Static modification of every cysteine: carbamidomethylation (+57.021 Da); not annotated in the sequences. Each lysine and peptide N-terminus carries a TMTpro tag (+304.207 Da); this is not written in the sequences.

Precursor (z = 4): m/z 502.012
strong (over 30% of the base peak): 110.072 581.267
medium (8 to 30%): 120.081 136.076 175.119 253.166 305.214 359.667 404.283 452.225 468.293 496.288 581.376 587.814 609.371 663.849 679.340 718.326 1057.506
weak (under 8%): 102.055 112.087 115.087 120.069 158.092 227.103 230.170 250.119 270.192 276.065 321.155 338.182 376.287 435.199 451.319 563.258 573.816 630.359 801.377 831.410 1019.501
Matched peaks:
E immonium 102.055
H immonium 110.072
R-NH3 immonium 112.087
Y immonium 136.076
y1-NH3+ 158.092
y1+ 175.119
int. PE 227.103
int. IR 270.192
int. CD 276.065
intact tag 305.214
y2-NH3+ 321.155
y2+ 338.182
y5++ 359.667
a1+ 376.287
b1+ 404.283
y3-NH3+ 435.199
y3+ 452.225
int. IRPE 496.288
y4-H2O+ 563.258
y4+ 581.267
b7++ 587.814
y10++ 663.849
b3+ 679.340
y5+ 718.326
y12++ 801.377
y6+ 831.410
y8+ 1057.506
Candidates, best first:
#1 VCDIRPEIHENYR | 0.99
Molecular formula: C80[13C]7H138N24[15N]2O26S
Intensity explained: 83%
Protein match: V-type proton ATPase subunit G 1 (ATP6V1G1, O75348)
Protein positions: 103-115
Specificity: one end was not made by the enzyme

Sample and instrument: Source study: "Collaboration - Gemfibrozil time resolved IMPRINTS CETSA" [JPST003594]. organism=Homo sapiens. Sample conditions: strain: PC3; fraction: 5. The digest was prepared with trypsin. Run on Q Exactive, fragmented with HCD.